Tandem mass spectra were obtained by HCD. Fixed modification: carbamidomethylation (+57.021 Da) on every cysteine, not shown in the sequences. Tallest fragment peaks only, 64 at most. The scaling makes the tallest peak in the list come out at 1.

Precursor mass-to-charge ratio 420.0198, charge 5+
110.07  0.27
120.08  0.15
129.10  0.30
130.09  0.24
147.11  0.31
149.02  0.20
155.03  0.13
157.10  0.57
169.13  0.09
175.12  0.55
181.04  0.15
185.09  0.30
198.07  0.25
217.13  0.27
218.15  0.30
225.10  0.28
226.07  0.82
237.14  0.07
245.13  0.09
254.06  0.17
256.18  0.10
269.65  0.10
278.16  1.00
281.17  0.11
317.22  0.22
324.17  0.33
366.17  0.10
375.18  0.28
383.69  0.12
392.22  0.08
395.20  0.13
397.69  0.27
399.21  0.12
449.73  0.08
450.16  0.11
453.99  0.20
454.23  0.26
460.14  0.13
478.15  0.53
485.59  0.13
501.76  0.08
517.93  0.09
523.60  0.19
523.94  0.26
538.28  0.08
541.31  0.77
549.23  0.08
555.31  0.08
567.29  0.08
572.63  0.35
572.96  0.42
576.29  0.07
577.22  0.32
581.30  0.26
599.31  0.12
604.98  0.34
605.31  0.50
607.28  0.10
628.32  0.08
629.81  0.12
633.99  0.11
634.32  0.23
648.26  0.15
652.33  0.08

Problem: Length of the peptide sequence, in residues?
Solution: A total of 18 residues.

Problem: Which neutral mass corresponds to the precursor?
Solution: 2095.063 Da, the result of (m/z minus 1.00728) times 5.

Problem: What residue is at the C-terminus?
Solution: That is arginine (R).

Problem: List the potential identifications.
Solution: VPSPFNHRPGSHLDSHRR (0.99)

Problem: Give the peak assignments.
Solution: y1 at 175.12, y4 at 555.31, y4(2+) at 278.16, y6(2+) at 392.22, y10(2+) at 581.30, y12(3+) at 485.59, y13(3+) at 523.60, y14(3+) at 572.63, y15(3+) at 604.98, y16(3+) at 633.99, y4-17 at 538.28, y4-17(2+) at 269.65, y5-18 at 652.33, a2 at 169.13, GSHL internal at 395.20, PGSHLD internal at 607.28, immonium H at 110.07, immonium F at 120.08, y13(3+) iso1 at 523.94, y14(3+) iso1 at 572.96, y15(3+) iso1 at 605.31, y16(3+) iso1 at 634.32

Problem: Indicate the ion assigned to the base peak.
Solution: m/z 278.16 is identified as y4(2+), representing the last 4 residues (SHRR), charge 2+.

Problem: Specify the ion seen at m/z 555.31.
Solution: At m/z 555.31 the ion is y4, which denotes the last 4 residues (SHRR), charge 1+.

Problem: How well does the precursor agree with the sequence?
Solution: Computed m/z 420.0187, giving +2.6 ppm error.

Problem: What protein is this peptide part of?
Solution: Drebrin (DBN1, Q16643), residues 310 to 327.